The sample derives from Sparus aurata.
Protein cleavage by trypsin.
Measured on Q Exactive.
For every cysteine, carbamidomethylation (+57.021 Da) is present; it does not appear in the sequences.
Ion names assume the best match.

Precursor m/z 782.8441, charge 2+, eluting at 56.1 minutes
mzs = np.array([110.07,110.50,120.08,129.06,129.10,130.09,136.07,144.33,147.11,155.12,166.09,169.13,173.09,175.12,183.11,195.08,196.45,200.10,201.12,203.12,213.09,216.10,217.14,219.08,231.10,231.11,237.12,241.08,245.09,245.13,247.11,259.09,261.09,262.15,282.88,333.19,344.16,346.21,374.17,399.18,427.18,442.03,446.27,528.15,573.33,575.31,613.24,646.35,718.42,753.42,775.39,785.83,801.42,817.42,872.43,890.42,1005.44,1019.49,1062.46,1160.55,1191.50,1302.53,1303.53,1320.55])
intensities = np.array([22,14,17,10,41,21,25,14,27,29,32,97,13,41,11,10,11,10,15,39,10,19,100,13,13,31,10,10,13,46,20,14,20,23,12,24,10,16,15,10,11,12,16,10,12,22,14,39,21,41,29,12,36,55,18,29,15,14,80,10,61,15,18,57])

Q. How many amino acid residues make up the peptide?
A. Residues: 14.

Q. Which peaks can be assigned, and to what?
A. y1 = 175.12, a2 = 217.14, int. EE-CO = 231.10, int. EE-H2O = 241.08, b2 = 245.13, int. EE = 259.09, int. ME = 261.09, y2 = 262.15, y3 = 333.19, b3 = 374.17, y4 = 446.27, y5 = 575.31, y6 = 646.35, y7 = 775.39, y8 = 890.42, y9 = 1005.44, y10 = 1062.46, y11 = 1191.50, y12-H2O = 1302.53, b12 = 1303.53, y12 = 1320.55

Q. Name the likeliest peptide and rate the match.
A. LMEEGDDEAELASR, 0.99

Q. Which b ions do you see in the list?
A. b2, b3 and b12.

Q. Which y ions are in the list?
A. y1, y2, y3, y4, y5, y6, y7, y8, y9, y10, y11 and y12.

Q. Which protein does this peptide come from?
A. Nucleolar protein 10 (NOL10, A0A671U7Z3), residues 457 to 470.